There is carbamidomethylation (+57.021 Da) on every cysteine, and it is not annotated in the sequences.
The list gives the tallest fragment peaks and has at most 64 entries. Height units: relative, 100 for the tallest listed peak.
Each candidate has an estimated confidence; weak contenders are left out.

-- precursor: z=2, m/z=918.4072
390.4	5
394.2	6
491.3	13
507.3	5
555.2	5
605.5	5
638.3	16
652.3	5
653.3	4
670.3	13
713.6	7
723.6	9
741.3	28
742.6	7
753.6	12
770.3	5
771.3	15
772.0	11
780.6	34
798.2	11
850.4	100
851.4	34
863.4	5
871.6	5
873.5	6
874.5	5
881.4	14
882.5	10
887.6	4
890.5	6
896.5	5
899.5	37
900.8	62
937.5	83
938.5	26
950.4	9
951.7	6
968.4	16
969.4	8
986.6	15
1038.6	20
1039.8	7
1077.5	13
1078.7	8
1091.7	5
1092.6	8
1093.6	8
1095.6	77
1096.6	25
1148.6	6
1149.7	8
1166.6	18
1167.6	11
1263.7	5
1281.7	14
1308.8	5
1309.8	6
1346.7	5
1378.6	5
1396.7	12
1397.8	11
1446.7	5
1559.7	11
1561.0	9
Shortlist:
1. YIYDDAGTSPDFTTGGR (prob. 99%)
PTMs: none; Chemical formula: C80H114N20O30; Calculated mass: 1834.8010 Da; Mass error: -0.6 ppm; Matched intensity: 77%; From protein: TonB-dependent receptor (MXAN_4746, Q1D365); Measured neutral mass: 1834.800 Da
Marked peaks:
390.4	5 y4
394.2	6 unassigned
491.3	13 y5
507.3	5 unassigned
555.2	5 b4
605.5	5 unassigned
638.3	16 y6
652.3	5 b5-H2O
653.3	4 unassigned
670.3	13 b5
713.6	7 a6
723.6	9 b6-H2O
741.3	28 b6
742.6	7 unassigned
753.6	12 y7
770.3	5 a7
771.3	15 unassigned
772.0	11 unassigned
780.6	34 y15++
798.2	11 b7
850.4	100 y8
851.4	34 y8 isotope
863.4	5 unassigned
871.6	5 a8
873.5	6 unassigned
874.5	5 unassigned
881.4	14 b8-H2O
882.5	10 unassigned
887.6	4 unassigned
890.5	6 unassigned
896.5	5 unassigned
899.5	37 b8
900.8	62 unassigned
937.5	83 y9
938.5	26 y9 isotope
950.4	9 unassigned
951.7	6 unassigned
968.4	16 b9-H2O
969.4	8 b9-H2O isotope
986.6	15 b9
1038.6	20 y10
1039.8	7 y10 isotope
1077.5	13 y11-H2O
1078.7	8 unassigned
1091.7	5 unassigned
1092.6	8 unassigned
1093.6	8 unassigned
1095.6	77 y11
1096.6	25 y11 isotope
1148.6	6 y12-H2O
1149.7	8 y12-NH3
1166.6	18 y12
1167.6	11 y12 isotope
1263.7	5 y13-H2O
1281.7	14 y13
1308.8	5 unassigned
1309.8	6 unassigned
1346.7	5 unassigned
1378.6	5 y14-H2O
1396.7	12 y14
1397.8	11 y14 isotope
1446.7	5 b13
1559.7	11 y15
1561.0	9 unassigned

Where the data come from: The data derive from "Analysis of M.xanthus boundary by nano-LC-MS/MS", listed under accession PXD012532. Organism of origin: Myxococcus xanthus DK 1622. Sample conditions: strain: DK1622; material: colony cells from interaction zone; medium: CTT agar (1.5%); pairing: wild type with wild type (non-boundary); genotype: wild type. The proteins underwent trypsin digestion. Acquisition details: instrument LTQ Orbitrap Velos, fragmentation CID. The fragment scans are low resolution (about ±0.5 m/z).